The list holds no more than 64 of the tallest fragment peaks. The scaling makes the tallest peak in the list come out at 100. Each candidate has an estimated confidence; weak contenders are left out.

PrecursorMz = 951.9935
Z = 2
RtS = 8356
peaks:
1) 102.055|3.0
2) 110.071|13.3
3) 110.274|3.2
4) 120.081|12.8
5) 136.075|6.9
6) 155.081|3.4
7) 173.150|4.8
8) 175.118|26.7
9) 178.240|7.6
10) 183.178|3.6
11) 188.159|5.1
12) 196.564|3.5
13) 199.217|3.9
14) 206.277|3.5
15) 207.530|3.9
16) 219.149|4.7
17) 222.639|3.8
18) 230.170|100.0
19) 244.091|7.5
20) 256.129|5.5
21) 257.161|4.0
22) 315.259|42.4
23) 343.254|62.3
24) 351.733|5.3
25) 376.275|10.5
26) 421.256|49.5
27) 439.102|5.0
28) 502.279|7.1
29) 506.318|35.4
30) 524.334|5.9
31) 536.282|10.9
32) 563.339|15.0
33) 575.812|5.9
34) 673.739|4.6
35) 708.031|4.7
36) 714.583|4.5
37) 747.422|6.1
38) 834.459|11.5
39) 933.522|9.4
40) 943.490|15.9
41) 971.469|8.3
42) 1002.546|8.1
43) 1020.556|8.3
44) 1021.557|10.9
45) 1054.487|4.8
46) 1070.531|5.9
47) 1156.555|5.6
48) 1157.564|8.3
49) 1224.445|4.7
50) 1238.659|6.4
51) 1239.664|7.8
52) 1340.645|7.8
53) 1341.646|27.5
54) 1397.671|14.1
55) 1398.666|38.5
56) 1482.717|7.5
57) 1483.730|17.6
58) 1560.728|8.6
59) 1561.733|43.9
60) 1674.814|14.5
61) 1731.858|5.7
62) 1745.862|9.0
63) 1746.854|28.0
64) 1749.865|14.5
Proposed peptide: (tmt)-LYGPSSVSFAEDFVR (firm, 99%)
Modified residues: a TMT 6/10/11-plex tag on the N-terminus; Molecular formula: C85[13C]4H132N19[15N]O26; Monoisotopic mass: 1901.9726 Da; Error: -0.1 ppm; Intensity explained: 55%; Taxon: Felis catus; Precursor neutral mass: 1901.972 Da; Order not shown by the fragments: P4-S5, F9-A10, F13-V14
Fragment ions: 102.055 [Imm-E] | 120.081 [Imm-F] | 136.075 [Imm-Y] | 155.081 [internal GP] | 175.118 [y1] | 230.170 [cleaved tag] | 257.161 [y2-NH3] | 315.259 [a1] | 343.254 [b1] | 421.256 [y3] | 506.318 [b2] | 536.282 [y4] | 563.339 [b3] | 747.422 [b5] | 834.459 [b6] | 933.522 [b7] | 1002.546 [b8-H2O] | 1020.556 [b8] | 1156.555 [y10] | 1238.659 [b10] | 1239.664 [b10 iso1] | 1340.645 [y12] | 1397.671 [y13] | 1482.717 [b12] | 1560.728 [y14]

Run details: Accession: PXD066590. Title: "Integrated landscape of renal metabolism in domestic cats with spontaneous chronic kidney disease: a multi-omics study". The sample was obtained from Felis catus. Conditions of this sample: material: kidney medulla. The protease here was trypsin. Measurements were performed with Orbitrap Fusion Lumos as the instrument.